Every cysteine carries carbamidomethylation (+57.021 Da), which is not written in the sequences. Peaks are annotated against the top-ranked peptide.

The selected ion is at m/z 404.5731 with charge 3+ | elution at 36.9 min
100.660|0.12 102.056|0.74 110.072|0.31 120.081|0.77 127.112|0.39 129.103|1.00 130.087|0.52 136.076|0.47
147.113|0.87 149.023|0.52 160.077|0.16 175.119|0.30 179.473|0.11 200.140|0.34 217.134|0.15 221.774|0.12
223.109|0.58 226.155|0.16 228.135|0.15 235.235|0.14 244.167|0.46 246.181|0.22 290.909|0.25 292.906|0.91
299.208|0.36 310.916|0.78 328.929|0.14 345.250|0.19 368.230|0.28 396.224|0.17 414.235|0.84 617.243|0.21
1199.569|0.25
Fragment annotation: 147.113 is y1 +K, 246.181 is y2 +V, 345.250 is y3 +V, 299.208 is b3 +KGI, 414.235 is b4 +D, 129.103 is y1-H2O, 130.087 is y1-NH3, 396.224 is b4-H2O, 102.056 is immonium E
Peptide matches: {"KGIDPENIVVK": 0.99}
Mods: none
Calculated mass: 1210.6921 Da
Precursor error: +4.4 ppm
Cleavages seen: 5 of 10
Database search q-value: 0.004
Observed mass: 1210.697 Da
Residues the ladder does not order: K1-I3, P5-I8

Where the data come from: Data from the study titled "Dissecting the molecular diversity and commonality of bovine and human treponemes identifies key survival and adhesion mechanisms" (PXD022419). Experimental condition: material: cell pellet. Protease: trypsin. The instrument in this experiment was Q Exactive.